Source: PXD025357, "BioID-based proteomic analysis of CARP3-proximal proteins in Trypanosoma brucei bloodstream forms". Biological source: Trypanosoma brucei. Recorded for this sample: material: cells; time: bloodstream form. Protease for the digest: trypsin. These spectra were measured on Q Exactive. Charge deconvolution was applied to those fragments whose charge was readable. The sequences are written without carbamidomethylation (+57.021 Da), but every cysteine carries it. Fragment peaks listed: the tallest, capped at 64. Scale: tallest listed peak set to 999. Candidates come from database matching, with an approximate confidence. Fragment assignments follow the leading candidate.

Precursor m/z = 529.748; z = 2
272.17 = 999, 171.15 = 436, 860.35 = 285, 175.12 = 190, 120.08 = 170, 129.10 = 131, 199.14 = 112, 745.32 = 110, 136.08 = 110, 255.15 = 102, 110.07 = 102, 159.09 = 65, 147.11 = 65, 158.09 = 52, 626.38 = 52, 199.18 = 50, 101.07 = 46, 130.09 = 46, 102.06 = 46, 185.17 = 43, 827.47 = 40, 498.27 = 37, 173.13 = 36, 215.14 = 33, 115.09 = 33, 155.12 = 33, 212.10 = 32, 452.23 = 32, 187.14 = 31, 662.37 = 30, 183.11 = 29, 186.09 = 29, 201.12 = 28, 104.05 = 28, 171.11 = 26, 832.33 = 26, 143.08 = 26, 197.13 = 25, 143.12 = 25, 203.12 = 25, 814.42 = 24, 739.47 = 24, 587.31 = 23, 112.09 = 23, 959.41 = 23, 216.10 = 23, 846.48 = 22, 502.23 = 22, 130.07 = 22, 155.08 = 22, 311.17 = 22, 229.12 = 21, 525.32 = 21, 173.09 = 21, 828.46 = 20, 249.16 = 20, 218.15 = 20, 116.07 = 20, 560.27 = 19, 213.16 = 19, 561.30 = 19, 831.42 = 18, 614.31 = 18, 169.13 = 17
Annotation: y1+ +R 175.12; y2+ +P 272.17; y4+ +DD 502.23; y7+ +DGW 860.35; b2+ +VV 199.14; y1-NH3+ 158.09; y2-NH3+ 255.15; a2+ 171.15; Imm-R-NH3 112.09; Imm-W 159.09
Best candidate: VVDGWDDPR [secure, 99%]
Mods: none; Chemical formula: C46H67N13O16; Explained intensity: 53%; Protein's organism: Trypanosoma brucei; Observed mass: 1057.481 Da